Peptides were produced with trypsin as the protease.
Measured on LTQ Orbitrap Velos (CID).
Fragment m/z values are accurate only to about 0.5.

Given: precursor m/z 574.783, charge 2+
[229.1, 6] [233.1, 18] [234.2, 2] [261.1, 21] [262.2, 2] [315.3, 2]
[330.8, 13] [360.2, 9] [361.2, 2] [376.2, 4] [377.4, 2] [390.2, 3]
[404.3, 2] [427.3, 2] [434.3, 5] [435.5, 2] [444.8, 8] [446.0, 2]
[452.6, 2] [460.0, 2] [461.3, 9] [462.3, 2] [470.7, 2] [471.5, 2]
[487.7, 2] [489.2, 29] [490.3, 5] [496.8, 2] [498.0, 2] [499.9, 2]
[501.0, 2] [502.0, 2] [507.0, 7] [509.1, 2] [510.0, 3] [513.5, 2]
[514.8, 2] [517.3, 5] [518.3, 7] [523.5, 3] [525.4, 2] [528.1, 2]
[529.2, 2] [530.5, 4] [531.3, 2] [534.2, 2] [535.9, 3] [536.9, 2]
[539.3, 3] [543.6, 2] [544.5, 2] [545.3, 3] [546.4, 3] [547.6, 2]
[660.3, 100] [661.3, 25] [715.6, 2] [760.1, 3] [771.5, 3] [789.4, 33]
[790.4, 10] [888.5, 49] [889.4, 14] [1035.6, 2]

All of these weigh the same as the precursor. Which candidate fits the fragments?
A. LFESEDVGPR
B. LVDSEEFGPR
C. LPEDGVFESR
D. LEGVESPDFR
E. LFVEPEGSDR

Answer: E

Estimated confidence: 0.99
Peak labels:
434.3 y_4+
660.3 y_6+ +PE
330.8 y_6++
789.4 y_7+ +E
888.5 y_8+ +V
444.8 y_8++
518.3 y_9++ +F
261.1 b_2+ +LF
360.2 b_3+ +V
489.2 b_4+ +E
545.3 y_5-H2O+
233.1 a_2+
461.3 a_4+
361.2 b_3+ iso1
490.3 b_4+ iso1
661.3 y_6+ iso1
790.4 y_7+ iso1
889.4 y_8+ iso1